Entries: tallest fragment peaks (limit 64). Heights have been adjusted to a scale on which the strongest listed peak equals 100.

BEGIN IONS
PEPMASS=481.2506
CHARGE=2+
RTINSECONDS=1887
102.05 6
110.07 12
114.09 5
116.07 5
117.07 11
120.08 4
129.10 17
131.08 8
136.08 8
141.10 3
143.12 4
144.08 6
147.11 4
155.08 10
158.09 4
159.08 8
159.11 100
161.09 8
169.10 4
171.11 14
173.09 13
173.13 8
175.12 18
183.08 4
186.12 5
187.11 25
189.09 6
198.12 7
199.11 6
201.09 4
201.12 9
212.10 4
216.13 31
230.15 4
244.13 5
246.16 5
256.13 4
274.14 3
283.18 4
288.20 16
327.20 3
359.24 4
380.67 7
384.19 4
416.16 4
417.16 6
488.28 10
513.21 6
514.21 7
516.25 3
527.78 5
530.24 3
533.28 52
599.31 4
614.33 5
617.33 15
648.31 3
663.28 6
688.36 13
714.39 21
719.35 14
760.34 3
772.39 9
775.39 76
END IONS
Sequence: SVSAEELAR
Match confidence: 0.99
Also possible: -
Elemental formula: C39H68N12O16 | Mass error: -1.0 ppm | Matched intensity: 47% | Cleavages seen: 7 of 8 | Source protein: Glutamyl-tRNA(Gln) amidotransferase subunit A (gatA, Q1LSE1) | Residues: 22-30 | Organism: Cupriavidus metallidurans | Measured neutral mass: 960.487 Da | Order not fixed by the main ion series: S1-V2
Fragment matches: 159.11 a2 | 775.39 y7 | 187.11 b2 | 175.12 y1 | 617.33 y5 | 173.09 int AE-CO | 688.36 y6 | 488.28 y4 | 159.08 int SA | 131.08 int SA-CO | 417.16 int SAEE | 102.05 imm(E) | 246.16 y2 | 359.24 y3 | 169.10 b2-H2O | 158.09 y1-NH3 | 183.08 int AE-H2O | 201.09 int AE | 256.13 b3-H2O | 274.14 b3

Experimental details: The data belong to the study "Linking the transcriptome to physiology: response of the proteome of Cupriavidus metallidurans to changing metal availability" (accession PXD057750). Species of origin: Cupriavidus metallidurans CH34. Conditions of this sample: medium: Tris-buffered mineral salt medium with sodium gluconate. The proteins underwent trypsin digestion. Acquisition details: instrument Orbitrap Exploris 480, fragmentation HCD.